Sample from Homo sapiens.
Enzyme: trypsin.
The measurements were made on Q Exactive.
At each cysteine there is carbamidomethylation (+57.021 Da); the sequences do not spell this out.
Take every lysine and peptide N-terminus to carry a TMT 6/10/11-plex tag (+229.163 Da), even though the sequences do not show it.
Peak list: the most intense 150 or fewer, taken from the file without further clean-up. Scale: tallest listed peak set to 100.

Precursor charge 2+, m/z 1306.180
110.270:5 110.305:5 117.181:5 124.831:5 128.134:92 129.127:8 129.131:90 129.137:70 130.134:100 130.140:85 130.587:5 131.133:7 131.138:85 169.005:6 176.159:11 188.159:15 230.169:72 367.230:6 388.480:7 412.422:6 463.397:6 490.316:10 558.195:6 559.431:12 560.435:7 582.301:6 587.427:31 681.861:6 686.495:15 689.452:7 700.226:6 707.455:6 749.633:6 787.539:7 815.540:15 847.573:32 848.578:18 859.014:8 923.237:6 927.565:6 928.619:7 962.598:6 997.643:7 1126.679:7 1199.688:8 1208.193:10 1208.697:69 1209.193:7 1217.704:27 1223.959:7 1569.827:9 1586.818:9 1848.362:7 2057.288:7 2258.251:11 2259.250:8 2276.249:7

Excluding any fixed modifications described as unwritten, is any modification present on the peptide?
The answer is yes: phosphorylation on S5 and phosphorylation on S7.

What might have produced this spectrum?
KVELS[+79.9663]ES[+79.9663]EEDKGGK (0.99)

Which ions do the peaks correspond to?
reporter ion at 128.13; reporter ion at 129.13; reporter ion at 129.13; reporter ion at 129.14; reporter ion at 130.13; reporter ion at 130.14; reporter ion at 131.13; reporter ion at 131.14; intact tag at 230.17; y3 at 490.32; a1 at 559.43; a1 iso1 at 560.44; b1 at 587.43; b2 at 686.50; a3 at 787.54; b3 at 815.54; y4 at 847.57; y4 iso1 at 848.58; b4 at 928.62; y5 at 962.60; b5-H3PO4 at 997.64; b6-H3PO4 at 1126.68